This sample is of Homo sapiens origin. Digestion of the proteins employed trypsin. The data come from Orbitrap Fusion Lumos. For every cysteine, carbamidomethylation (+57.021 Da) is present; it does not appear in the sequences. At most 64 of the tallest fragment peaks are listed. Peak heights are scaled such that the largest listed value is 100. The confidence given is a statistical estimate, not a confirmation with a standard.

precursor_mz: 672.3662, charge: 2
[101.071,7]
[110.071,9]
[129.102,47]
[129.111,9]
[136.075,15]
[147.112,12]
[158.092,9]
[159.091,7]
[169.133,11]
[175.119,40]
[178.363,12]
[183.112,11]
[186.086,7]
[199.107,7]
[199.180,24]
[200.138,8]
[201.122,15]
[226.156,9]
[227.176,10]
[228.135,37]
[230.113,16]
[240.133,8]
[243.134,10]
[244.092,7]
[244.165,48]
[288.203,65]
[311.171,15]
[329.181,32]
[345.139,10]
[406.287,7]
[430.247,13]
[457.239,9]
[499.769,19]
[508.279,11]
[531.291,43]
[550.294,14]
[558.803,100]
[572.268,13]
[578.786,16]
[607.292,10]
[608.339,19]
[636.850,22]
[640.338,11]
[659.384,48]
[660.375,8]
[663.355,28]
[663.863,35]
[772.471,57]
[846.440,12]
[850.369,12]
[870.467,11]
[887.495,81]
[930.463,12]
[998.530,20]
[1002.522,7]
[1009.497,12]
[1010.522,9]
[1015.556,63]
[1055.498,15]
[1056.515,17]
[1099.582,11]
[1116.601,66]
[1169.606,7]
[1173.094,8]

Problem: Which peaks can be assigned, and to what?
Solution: a2 (101.071); y1-NH3 (158.092); y1 (175.119); internal-VT-H2O (183.112); a3 (200.138); internal-VT (201.122); b3 (228.135); internal-TQ (230.113); internal-EL (243.134); internal-QD (244.092); y2 (288.203); b4-H2O (311.171); b4 (329.181); internal-TQD (345.139); b5 (457.239); y8-NH3++ (499.769); y8++ (508.279); y4 (531.291); y9-NH3++ (550.294); y9++ (558.803); b6 (572.268); y10++ (608.339); y11++ (636.850); y5 (659.384); precursor-H2O++ (663.355); precursor-NH3++ (663.863); y6 (772.471); y7-NH3 (870.467); y7 (887.495); y8-NH3 (998.530); y8 (1015.556); y9-NH3 (1099.582); y9 (1116.601); b11 (1169.606)

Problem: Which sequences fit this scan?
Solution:
1. AGVTQDLKNELR (near certain, 99%)

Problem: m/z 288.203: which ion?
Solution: Peak m/z 288.203 -> y2: the last 2 residues (LR), charge 1+.

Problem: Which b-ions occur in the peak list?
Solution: b3, b4, b5, b6 and b11.

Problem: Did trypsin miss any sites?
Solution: After K8; 1 in total.